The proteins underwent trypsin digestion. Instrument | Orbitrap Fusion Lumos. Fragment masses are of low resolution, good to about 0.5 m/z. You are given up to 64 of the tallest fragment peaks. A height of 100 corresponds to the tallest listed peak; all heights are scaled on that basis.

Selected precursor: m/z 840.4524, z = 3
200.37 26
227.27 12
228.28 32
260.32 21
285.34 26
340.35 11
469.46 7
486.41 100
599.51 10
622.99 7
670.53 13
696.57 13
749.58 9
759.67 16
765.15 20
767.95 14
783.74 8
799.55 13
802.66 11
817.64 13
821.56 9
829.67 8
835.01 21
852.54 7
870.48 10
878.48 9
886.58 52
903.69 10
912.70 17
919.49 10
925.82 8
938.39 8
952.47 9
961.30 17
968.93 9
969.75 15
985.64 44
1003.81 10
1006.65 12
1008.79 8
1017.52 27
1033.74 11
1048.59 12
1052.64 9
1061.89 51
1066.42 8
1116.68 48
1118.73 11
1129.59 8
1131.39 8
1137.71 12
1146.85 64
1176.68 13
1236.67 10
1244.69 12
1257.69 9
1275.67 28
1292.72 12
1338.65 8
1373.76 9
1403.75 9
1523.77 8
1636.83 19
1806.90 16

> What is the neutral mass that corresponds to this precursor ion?
2518.335 Da, found by subtracting 1.00728 from the m/z and multiplying the difference by 3.

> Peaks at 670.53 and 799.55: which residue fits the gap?
That is a gap of 129.02, so it matches glutamate (E) (residue mass 129.04).

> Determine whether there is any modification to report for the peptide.
No modifications to list.

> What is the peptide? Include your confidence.
NLGIGKISSFEEKMVSEAIPELK [near certain, 99%]

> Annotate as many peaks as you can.
b2 at 228.28 | y2 at 260.32 | b3 at 285.34 | y4-NH3 at 469.46 | y4 at 486.41 | y5 at 599.51 | y11²⁺ at 622.99 | y6 at 670.53 | b7 at 696.57 | y21³⁺ at 765.15 | b14²⁺ at 767.95 | b8 at 783.74 | y7 at 799.55 | y22³⁺ at 802.66 | b15²⁺ at 817.64 | b9 at 870.48 | y8 at 886.58 | y16-H2O²⁺ at 903.69 | y16²⁺ at 912.70 | b17²⁺ at 925.82 | b18²⁺ at 961.30 | y17²⁺ at 968.93 | y9 at 985.64 | b19-H2O²⁺ at 1008.79 | b19²⁺ or b10 at 1017.52 | y19-H2O²⁺ at 1052.64 | y19²⁺ at 1061.89 | b20²⁺ at 1066.42 | y10 at 1116.68 | b11-NH3 at 1129.59 | y21-H2O²⁺ at 1137.71 | y21²⁺ at 1146.85 | y11 at 1244.69 | b12 at 1275.67 | y12 at 1373.76 | b13 at 1403.75

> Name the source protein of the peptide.
Malate dehydrogenase (MDH2, A0ABM5EMH6), residues 302 to 324.

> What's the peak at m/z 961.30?
m/z 961.30 is b18²⁺: the first 18 residues (NLGIGKISSFEEKMVSEA), charge 2+.